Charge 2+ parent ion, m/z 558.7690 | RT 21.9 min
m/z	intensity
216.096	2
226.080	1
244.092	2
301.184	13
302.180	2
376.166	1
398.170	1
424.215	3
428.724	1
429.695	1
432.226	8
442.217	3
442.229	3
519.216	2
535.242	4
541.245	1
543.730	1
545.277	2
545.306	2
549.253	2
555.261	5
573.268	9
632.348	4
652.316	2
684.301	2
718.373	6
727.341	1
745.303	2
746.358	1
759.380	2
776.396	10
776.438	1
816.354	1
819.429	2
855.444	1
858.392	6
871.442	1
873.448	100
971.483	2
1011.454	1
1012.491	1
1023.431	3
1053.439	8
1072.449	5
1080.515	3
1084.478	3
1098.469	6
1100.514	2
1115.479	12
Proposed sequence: NEPGSSIMPGK [0.99]
Elemental formula: C46H77N13O17S | Error: -4.2 ppm | Cleavages seen: 7 of 10 | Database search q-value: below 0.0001 | Residues whose order the peaks leave open: N1-E2, P9-K11
Ion assignments: 216.096 -> a2; 226.080 -> b2-H2O; 244.092 -> b2; 301.184 -> y3; 398.170 -> b4; 432.226 -> y4; 442.229 -> internal PGSSI; 545.306 -> y5; 573.268 -> internal PGSSIM; 632.348 -> y6; 759.380 -> y8-NH3; 776.396 -> y8; 816.354 -> b8; 855.444 -> y9-H2O; 873.448 -> y9

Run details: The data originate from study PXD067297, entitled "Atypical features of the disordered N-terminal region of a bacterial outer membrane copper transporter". Source organism: Caulobacter vibrioides NA1000. The sample: strain: NA1000; medium: PYE. The protein sample was treated with trypsin for digestion. Note that the instrument was timsTOF Pro.